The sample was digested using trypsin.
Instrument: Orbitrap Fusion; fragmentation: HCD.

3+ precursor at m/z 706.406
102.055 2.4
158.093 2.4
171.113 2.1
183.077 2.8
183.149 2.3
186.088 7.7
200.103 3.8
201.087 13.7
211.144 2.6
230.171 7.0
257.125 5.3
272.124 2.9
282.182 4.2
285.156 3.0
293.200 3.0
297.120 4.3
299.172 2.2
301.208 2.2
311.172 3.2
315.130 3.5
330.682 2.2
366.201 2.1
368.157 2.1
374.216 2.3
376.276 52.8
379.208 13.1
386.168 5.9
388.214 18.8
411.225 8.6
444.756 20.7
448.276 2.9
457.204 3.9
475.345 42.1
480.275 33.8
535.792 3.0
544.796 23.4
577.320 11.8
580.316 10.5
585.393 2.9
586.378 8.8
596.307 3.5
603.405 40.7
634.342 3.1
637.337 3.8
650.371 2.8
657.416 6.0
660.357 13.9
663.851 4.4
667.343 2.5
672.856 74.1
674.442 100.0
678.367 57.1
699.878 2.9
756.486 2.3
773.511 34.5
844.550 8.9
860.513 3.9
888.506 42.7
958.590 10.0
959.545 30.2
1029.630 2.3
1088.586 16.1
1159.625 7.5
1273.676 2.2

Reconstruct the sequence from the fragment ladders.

The precursor ion (m/z 706.406, charge 3+) has a neutral mass of 2116.196 Da.

Beginning at water plus a proton (19.018), read the y ions from the C-terminus:
y1 376.276: +357.258 = K(+229.16)
y2 475.345: +99.069 = V
y3 603.405: +128.060 = Q
y4 674.442: +71.037 = A
y5 773.511: +99.069 = V
y6 844.550: +71.039 = A
y7 958.590: +114.040 = N
y8 1029.630: +71.040 = A
Step from the final y ion to the whole peptide (MH+): 1087.57 = an open gap

Reading the b ions from the N-terminus, with a proton (1.007) as the start:
b1 301.208: +300.201 = A with the terminal +229.16
b2 448.276: +147.068 = F
b3 577.320: +129.044 = E
b4 678.367: +101.047 = T
b6 888.506: +210.139 = possibly L/I + P (order not shown)
b7 959.545: +71.039 = A
b8 1088.586: +129.041 = E
b9 1159.625: +71.039 = A
b10 1273.676: +114.051 = N

Combined: [+229.1629]-AFET[210.139]AEANAVAQVK[+229.1629]. These steps give only the mass of each gap.

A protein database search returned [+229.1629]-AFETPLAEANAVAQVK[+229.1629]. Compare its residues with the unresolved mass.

Gap 210.139 -> PL (210.137)
Calculated mass 2116.193 Da; observed 2116.196 Da.

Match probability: 0.99
Explained peaks: 102.055 = immonium E | 158.093 = int(AN-CO) | 171.113 = int(AV) | 183.077 = int(AE-H2O) | 183.149 = int(PL-CO) | 186.088 = int(AN) | 200.103 = int(AQ) | 201.087 = int(AE) | 211.144 = int(PL) | 230.171 = whole tag | 257.125 = int(ANA) | 272.124 = int(AEA) | 282.182 = int(PLA) | 285.156 = int(NAV) | 297.120 = int(EAN-H2O) | 299.172 = int(VAQ) | 301.208 = b_1 | 315.130 = int(EAN) | 376.276 = y_1 | 386.168 = int(AEAN) | 411.225 = int(PLAE) | 448.276 = b_2 | 475.345 = y_2 | 577.320 = b_3 | 585.393 = y_3-H2O | 586.378 = y_3-NH3 | 596.307 = int(PLAEAN) | 603.405 = y_3 | 650.371 = a_4 | 657.416 = y_4-NH3 | 660.357 = b_4-H2O | 674.442 = y_4 | 678.367 = b_4 | 756.486 = y_5-NH3 | 773.511 = y_5 | 844.550 = y_6 | 860.513 = a_6 | 888.506 = b_6 | 958.590 = y_7 | 959.545 = b_7 | 1029.630 = y_8 | 1088.586 = b_8 | 1159.625 = b_9 | 1273.676 = b_10